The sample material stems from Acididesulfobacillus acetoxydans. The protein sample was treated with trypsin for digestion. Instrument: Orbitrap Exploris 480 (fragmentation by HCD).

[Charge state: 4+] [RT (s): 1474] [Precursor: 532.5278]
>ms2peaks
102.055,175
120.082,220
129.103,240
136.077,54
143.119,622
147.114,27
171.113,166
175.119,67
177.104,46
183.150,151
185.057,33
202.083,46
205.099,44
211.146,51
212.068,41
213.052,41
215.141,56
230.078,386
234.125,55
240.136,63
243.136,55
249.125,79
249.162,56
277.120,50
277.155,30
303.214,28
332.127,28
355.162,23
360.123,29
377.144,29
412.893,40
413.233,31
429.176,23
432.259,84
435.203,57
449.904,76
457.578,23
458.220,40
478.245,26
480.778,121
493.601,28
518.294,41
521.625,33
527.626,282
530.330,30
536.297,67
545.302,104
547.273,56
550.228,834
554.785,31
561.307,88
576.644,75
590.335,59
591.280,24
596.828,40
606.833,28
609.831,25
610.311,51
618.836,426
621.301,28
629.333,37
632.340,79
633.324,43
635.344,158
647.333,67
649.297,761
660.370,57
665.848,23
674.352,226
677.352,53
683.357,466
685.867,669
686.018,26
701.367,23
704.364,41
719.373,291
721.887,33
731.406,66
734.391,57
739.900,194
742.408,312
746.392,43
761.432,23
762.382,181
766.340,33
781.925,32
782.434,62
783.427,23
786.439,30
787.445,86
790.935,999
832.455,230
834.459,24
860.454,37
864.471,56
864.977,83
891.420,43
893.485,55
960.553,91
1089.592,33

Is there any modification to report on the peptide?
None to report.

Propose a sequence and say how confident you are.
RYDDVLEFEKLSAEERK (high, 99%)

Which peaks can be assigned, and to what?
102.06 -> imm E | 120.08 -> imm F | 129.10 -> y1-H2O | 136.08 -> imm Y | 147.11 -> y1 | 215.14 -> int. LE-CO | 243.14 -> int. LE | 249.13 -> int. EF-CO | 277.12 -> int. EF | 303.21 -> y2 | 412.89 -> y10 3+ | 432.26 -> y3 | 435.20 -> b3 | 480.78 -> y8 2+ | 493.60 -> y12 3+ | 536.30 -> y9-H2O 2+ | 545.30 -> y9 2+ | 550.23 -> b4 | 561.31 -> y4 | 609.83 -> y10-H2O 2+ | 618.84 -> y10 2+ | 621.30 -> a5 | 632.34 -> y5 | 649.30 -> b5 | 674.35 -> y11-H2O 2+ | 683.36 -> y11 2+ | 701.37 -> y6-H2O | 719.37 -> y6 | 734.39 -> a6 | 739.90 -> y12 2+ | 762.38 -> b6 | 832.46 -> y7 | 891.42 -> b7 | 960.55 -> y8 | 1089.59 -> y9